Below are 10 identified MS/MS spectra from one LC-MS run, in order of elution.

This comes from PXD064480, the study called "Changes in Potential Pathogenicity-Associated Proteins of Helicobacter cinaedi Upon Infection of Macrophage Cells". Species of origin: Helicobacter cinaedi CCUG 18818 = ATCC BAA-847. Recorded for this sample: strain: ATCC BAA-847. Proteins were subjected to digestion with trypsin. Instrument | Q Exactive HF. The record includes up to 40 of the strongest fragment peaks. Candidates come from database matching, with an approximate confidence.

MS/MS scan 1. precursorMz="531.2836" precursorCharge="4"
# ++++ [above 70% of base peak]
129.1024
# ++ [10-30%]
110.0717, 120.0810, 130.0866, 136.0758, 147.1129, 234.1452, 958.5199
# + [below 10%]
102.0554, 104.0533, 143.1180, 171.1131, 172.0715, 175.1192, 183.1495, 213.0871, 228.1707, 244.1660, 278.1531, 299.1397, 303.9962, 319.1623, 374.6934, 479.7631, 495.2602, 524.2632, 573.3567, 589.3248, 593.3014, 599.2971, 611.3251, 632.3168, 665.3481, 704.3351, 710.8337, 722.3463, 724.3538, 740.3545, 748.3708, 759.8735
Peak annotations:
- y1, 147.1129
- y2, 278.1531
- y5, 611.3251
- y6^2, 374.6934
- y8, 958.5199
- y8^2, 479.7631
- y16^3, 599.2971
- y17^3, 632.3168
- b2, 228.1707
- y1-18, 129.1024
- y1-17, 130.0866
- imm. E, 102.0554
- imm. M, 104.0533
- imm. H, 110.0717
- imm. Y, 136.0758
Assignment: VKVADEHLGNTPLHYAVMK [90%]
Bond coverage: 7 of 18
Species: Helicobacter cinaedi

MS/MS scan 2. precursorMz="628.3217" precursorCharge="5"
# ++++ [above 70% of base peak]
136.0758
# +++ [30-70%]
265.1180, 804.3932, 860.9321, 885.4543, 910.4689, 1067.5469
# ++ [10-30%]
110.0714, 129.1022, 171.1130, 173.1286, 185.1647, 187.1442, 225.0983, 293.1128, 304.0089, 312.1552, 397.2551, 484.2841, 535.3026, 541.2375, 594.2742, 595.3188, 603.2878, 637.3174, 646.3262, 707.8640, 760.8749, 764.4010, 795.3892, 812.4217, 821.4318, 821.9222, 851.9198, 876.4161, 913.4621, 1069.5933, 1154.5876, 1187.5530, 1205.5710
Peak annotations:
- y3, 397.2551
- y4, 484.2841
- y9, 1067.5469
- y10, 1154.5876
- y11^2, 646.3262
- y13^2, 760.8749
- y14^2, 804.3932
- y15^2, 860.9321
- y16^2, 910.4689
- b2, 293.1128
- b8, 876.4161
- b11, 1205.5710
- b11^2, 603.2878
- y1-18, 129.1022
- y5-17, 595.3188
- y11-18^2, 637.3174
- y14-18^2, 795.3892
- y15-18^2, 851.9198
- b11-18, 1187.5530
- a2, 265.1180
- int(HS), 225.0983
- imm. H, 110.0714
- imm. Y, 136.0758
Assignment: YEDGKPVSIDTIVISTQHSPETQQSHLK [90%]
Bond coverage: 12 of 27
Species: Helicobacter cinaedi

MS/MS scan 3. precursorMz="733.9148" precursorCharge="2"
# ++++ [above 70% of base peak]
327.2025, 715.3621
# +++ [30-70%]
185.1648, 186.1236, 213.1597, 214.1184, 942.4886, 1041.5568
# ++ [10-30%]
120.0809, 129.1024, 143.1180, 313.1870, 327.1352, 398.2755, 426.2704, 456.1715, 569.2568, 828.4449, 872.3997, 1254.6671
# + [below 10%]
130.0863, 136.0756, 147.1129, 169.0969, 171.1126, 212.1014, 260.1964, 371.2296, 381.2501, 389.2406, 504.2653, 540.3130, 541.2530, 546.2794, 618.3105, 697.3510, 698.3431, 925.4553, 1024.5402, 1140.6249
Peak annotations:
- y1, 147.1129
- y2, 260.1964
- y3, 389.2406
- y4, 504.2653
- y5, 618.3105
- y6, 715.3621
- y7, 828.4449
- y8, 942.4886
- y9, 1041.5568
- y10, 1140.6249
- y11, 1254.6671
- b2, 213.1597
- b3, 327.2025
- b4, 426.2704
- y1-18, 129.1024
- y1-17, 130.0863
- y3-18, 371.2296
- y6-18, 697.3510
- y8-17, 925.4553
- a2, 185.1648
- a4, 398.2755
- int(VN-28), 186.1236
- int(PN), 212.1014
- int(VN), 214.1184
- int(VNV), 313.1870
- int(PNDE), 456.1715
- int(PNDEL), 569.2568
Assignment: LVNVVNLPNDELK [99%]
Bond coverage: 11 of 12
Species: Helicobacter cinaedi

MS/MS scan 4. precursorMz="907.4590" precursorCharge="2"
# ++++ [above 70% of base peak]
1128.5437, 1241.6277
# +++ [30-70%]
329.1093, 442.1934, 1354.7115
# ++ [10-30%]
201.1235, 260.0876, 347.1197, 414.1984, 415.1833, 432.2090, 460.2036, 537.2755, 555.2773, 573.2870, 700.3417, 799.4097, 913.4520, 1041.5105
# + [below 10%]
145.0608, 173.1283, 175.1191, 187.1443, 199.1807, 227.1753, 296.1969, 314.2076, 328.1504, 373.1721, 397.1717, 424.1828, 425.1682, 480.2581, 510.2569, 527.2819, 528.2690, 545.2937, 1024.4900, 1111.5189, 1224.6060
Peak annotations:
- y1, 175.1191
- y4, 480.2581
- y5, 537.2755
- y6, 700.3417
- y7, 799.4097
- y8, 913.4520
- y9, 1041.5105
- y10, 1128.5437
- y11, 1241.6277
- y12, 1354.7115
- b2, 145.0608
- b3, 260.0876
- b4, 347.1197
- b5, 460.2036
- b6, 573.2870
- y9-17, 1024.4900
- y10-17, 1111.5189
- y11-17, 1224.6060
- b4-18, 329.1093
- b5-18, 442.1934
- b6-18, 555.2773
- a5, 432.2090
- a6, 545.2937
- int(SI-28), 173.1283
- int(II-28), 199.1807
- int(SI), 201.1235
- int(II), 227.1753
- int(SII-18), 296.1969
- int(SII), 314.2076
- int(GDSI), 373.1721
Assignment: SGDSIIISQNVYGGTFR [99%]
Bond coverage: 13 of 16
Species: Helicobacter cinaedi

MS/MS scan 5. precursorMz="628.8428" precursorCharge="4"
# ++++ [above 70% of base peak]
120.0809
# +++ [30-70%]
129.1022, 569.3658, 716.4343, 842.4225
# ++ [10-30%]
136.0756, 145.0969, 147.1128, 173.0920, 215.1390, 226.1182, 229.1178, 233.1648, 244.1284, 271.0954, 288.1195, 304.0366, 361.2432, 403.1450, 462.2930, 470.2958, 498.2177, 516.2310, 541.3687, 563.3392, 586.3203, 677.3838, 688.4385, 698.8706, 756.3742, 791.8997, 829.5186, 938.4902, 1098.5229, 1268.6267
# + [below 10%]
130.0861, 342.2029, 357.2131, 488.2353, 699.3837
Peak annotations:
- y1, 147.1128
- y3, 361.2432
- y4, 462.2930
- y5, 563.3392
- y6, 677.3838
- y9, 938.4902
- y10, 1098.5229
- y12, 1268.6267
- y13^2, 698.8706
- y14^2, 756.3742
- y15^2, 791.8997
- y16^2, 842.4225
- b3, 357.2131
- b4, 470.2958
- b5, 569.3658
- b6, 716.4343
- b7, 829.5186
- y1-18, 129.1022
- y1-17, 130.0861
- a5, 541.3687
- a6, 688.4385
- int(TA-28), 145.0969
- int(TA), 173.0920
- int(IT), 215.1390
- int(LD), 229.1178
- int(DK), 244.1284
- int(TAD), 288.1195
- int(LDI), 342.2029
- imm. F, 120.0809
Assignment: KLDIVFITADKGLC(cam)GGFNTTTIK [99%]
Bond coverage: 16 of 22
Species: Helicobacter cinaedi

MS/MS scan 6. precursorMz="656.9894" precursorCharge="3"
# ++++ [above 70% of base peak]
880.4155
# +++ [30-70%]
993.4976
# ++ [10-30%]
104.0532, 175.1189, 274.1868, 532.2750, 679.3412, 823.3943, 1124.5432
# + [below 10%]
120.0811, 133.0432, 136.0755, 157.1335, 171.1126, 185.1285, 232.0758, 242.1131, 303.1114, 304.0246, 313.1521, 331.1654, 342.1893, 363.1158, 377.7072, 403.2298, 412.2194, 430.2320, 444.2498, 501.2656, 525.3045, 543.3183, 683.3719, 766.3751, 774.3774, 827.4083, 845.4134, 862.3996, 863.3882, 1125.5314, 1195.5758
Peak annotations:
- y1, 175.1189
- y2, 274.1868
- y3, 403.2298
- y4, 532.2750
- y5, 679.3412
- y6, 766.3751
- y7, 823.3943
- y8, 880.4155
- y9, 993.4976
- y10, 1124.5432
- y11, 1195.5758
- b2, 185.1285
- b5, 444.2498
- b6, 543.3183
- b8, 774.3774
- b9, 845.4134
- y5-18^2, 331.1654
- y8-18, 862.3996
- y8-17, 863.3882
- b6-18, 525.3045
- b9-18, 827.4083
- a2, 157.1335
- int(AV), 171.1126
- int(AC(cam)), 232.0758
- int(AC(cam)A), 303.1114
- int(C(cam)AM), 363.1158
- imm. M, 104.0532
- imm. F, 120.0811
- imm. C(cam), 133.0432
Assignment: IASTAVAC(cam)AMLGGSFEEVR [99%]
Bond coverage: 14 of 18
Species: Helicobacter cinaedi

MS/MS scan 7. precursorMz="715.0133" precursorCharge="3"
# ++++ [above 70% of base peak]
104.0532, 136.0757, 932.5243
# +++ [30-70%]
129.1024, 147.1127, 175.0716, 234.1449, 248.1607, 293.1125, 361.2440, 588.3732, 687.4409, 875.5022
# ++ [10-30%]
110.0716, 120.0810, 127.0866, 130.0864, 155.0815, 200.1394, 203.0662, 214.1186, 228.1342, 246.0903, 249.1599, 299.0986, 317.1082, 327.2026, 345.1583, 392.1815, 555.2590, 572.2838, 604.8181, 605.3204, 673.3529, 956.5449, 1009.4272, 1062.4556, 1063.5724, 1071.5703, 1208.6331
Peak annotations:
- y1, 147.1127
- y2, 248.1607
- y3, 361.2440
- y5, 588.3732
- y6, 687.4409
- y8, 875.5022
- y9, 932.5243
- y10, 1063.5724
- b2, 155.0815
- b10, 1009.4272
- y1-18, 129.1024
- y1-17, 130.0864
- b11-18, 1062.4556
- a2, 127.0866
- int(SD-28), 175.0716
- int(NI-28), 200.1394
- int(SD), 203.0662
- int(VN), 214.1186
- int(NI), 228.1342
- int(MGG), 246.0903
- int(VNI), 327.2026
- int(MVN), 345.1583
- imm. M, 104.0532
- imm. Y, 136.0757
Assignment: GPMSTLYGSDAMGGMVNIITK [99%]
Bond coverage: 10 of 20

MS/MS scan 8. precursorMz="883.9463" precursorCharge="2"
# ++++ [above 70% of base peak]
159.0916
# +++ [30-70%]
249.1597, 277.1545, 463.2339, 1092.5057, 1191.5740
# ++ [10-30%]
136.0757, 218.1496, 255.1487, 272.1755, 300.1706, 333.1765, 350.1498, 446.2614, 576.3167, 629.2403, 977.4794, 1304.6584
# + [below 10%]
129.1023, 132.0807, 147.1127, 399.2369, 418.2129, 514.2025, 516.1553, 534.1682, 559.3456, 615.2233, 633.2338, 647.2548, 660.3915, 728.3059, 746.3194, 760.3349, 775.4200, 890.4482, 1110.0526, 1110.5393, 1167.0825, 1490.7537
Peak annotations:
- y1, 147.1127
- y2, 218.1496
- y3, 333.1765
- y4, 446.2614
- y5, 559.3456
- y6, 660.3915
- y7, 775.4200
- y8, 890.4482
- y9, 977.4794
- y10, 1092.5057
- y11, 1191.5740
- y12, 1304.6584
- b2, 277.1545
- b3, 463.2339
- b4, 576.3167
- y1-18, 129.1023
- a2, 249.1597
- int(WL-28), 272.1755
- int(WL), 300.1706
- int(YW), 350.1498
- int(WLV), 399.2369
- imm. Y, 136.0757
- imm. W, 159.0916
Assignment: LYWLVDSDDTIIDAK [99%]
Bond coverage: 13 of 14
Species: Helicobacter cinaedi

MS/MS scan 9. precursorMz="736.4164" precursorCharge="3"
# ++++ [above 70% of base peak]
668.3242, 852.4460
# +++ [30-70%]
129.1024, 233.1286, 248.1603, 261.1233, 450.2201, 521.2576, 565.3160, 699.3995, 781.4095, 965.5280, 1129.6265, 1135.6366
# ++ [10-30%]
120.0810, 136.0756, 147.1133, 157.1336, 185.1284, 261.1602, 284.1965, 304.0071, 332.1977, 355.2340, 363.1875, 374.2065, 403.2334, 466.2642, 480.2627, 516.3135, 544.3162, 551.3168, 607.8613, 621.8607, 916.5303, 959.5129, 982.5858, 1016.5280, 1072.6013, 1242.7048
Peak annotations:
- y1, 147.1133
- y2, 248.1603
- y3, 363.1875
- y4, 450.2201
- y5, 521.2576
- y6, 668.3242
- y7, 781.4095
- y8, 852.4460
- y9, 965.5280
- y11, 1135.6366
- b6, 699.3995
- b8, 959.5129
- b8^2, 480.2627
- b9, 1072.6013
- b10, 1129.6265
- b10^2, 565.3160
- b11, 1242.7048
- b11^2, 621.8607
- y1-18, 129.1024
- int(LA-28), 157.1336
- int(LA), 185.1284
- int(PY-28), 233.1286
- int(PY), 261.1233
- int(LF), 261.1602
- int(IGL), 284.1965
- int(ALF), 332.1977
- int(GLLA), 355.2340
- int(PYI), 374.2065
- int(ALFA), 403.2334
- int(PYIGL), 544.3162
- imm. F, 120.0810
- imm. Y, 136.0756
Assignment: VKDKEVPYIGLLALFASDTK [99%]
Bond coverage: 13 of 19
Species: Helicobacter cinaedi

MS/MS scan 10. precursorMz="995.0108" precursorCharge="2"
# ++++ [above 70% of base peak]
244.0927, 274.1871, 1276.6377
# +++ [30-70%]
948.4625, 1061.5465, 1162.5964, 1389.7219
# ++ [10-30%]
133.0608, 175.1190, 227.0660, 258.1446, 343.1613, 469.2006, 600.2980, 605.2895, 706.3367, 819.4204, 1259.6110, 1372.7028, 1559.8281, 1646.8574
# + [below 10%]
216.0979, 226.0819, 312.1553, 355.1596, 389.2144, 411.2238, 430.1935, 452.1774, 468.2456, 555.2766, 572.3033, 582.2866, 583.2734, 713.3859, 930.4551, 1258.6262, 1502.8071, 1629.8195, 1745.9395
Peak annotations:
- y1, 175.1190
- y2, 274.1871
- y3, 389.2144
- y5, 605.2895
- y6, 706.3367
- y7, 819.4204
- y8, 948.4625
- y9, 1061.5465
- y10, 1162.5964
- y11, 1276.6377
- y12, 1389.7219
- y13, 1502.8071
- y14, 1559.8281
- y15, 1646.8574
- y16, 1745.9395
- b2, 244.0927
- b3, 343.1613
- b4, 430.1935
- b6, 600.2980
- b7, 713.3859
- y8-18, 930.4551
- y11-18, 1258.6262
- y11-17, 1259.6110
- y12-17, 1372.7028
- y15-17, 1629.8195
- b2-18, 226.0819
- b2-17, 227.0660
- b5-18, 469.2006
- b6-18, 582.2866
- b6-17, 583.2734
- a2, 216.0979
- a6, 572.3033
- int(SGL), 258.1446
Assignment: DQVSGLLNTIELTSEDVR [99%]
Bond coverage: 15 of 17
Species: Helicobacter cinaedi